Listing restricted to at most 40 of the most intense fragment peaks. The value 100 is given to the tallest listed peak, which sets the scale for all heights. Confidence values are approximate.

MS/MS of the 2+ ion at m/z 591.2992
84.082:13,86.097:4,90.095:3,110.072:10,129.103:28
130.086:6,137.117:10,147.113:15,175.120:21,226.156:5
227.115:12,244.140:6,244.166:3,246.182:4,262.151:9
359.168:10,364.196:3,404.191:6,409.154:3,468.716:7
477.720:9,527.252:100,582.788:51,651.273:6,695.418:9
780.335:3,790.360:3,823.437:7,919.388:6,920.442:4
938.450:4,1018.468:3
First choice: SRDYEREVK (0.99)
Calculated mass: 1180.5836 Da; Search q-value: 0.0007; Source protein: Lymphocyte-specific helicase (Hells, Q60848); Protein positions: 760-768; Species: Mus musculus; Measured neutral mass: 1180.584 Da
Peaks accounted for:
84.082,imm(K-NH3)
129.103,y1-H2O
130.086,y1-NH3
147.113,y1
227.115,b2-NH3
244.140,b2
246.182,y2
359.168,b3
404.191,b6++
468.716,b7++
582.788,parent-NH3++
651.273,b5
790.360,b6-NH3
823.437,y6
919.388,b7-NH3
920.442,y7-H2O
938.450,y7
1018.468,b8-NH3

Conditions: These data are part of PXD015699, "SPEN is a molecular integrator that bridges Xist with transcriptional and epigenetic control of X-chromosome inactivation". The sample originates from Mus musculus. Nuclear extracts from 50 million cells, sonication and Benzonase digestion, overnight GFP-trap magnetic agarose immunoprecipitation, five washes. Conditions of this sample: material: nuclear extract; extract: GFP-trap immunoprecipitate. Enzymatic digestion was performed using trypsin. Which instrument and fragmentation? Q Exactive HF-X and HCD.